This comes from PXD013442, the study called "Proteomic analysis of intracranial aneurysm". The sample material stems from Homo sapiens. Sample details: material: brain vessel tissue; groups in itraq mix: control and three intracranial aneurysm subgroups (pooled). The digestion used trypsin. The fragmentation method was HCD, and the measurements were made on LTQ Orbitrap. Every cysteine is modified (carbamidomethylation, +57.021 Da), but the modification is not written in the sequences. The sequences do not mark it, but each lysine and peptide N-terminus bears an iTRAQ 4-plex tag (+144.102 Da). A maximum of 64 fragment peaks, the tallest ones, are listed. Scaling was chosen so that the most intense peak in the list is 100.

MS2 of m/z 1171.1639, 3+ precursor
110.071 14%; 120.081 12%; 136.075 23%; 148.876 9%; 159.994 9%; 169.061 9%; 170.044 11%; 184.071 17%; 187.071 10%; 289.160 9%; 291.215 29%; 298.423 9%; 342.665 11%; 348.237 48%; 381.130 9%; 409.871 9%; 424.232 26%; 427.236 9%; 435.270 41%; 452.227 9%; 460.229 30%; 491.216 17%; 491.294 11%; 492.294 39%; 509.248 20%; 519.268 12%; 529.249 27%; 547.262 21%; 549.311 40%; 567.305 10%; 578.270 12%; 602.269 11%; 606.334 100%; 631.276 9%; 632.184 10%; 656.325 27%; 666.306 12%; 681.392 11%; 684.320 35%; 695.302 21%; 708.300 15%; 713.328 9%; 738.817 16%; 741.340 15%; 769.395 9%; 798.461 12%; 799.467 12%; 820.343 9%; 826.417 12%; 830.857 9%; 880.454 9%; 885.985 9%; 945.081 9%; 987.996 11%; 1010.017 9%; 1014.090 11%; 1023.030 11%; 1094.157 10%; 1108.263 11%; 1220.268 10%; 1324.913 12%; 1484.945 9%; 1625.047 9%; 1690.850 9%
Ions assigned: 110.071 -> immonium H, 120.081 -> immonium F, 136.075 -> immonium Y, 169.061 -> int. GE-H2O, 187.071 -> int. GE, 291.215 -> y1, 342.665 -> b7^2, 348.237 -> y2, 435.270 -> y3, 460.229 -> b5, 491.216 -> b12-H2O^2, 492.294 -> y4, 519.268 -> a6, 529.249 -> b6-H2O, 547.262 -> b6, 549.311 -> y5, 602.269 -> b14^2, 606.334 -> y6, 656.325 -> a7, 666.306 -> b7-H2O, 684.320 -> b7, 695.302 -> b16^2, 738.817 -> b17^2, 741.340 -> b8, 769.395 -> y7, 826.417 -> y8
Call: GGSGGSHGGGSGFGGESGGSYGGGEEASGSGGGYGGGSGK
Confidence: 90%
PTMs: only the fixed ones | Calculated monoisotopic mass: 3510.4784 Da | Precursor error: -2.4 ppm | Explained intensity: 61% | Backbone bonds with an ion: 15 of 39 | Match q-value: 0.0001 | Protein match: Keratin, type I cytoskeletal 9 (KRT9, P35527) | Protein positions: 580-619 | Taxon: Homo sapiens | Precursor neutral mass: 3510.470 Da | Order not fixed by the main ion series: G1-G5, G9-G14, G15-E16, G18-G32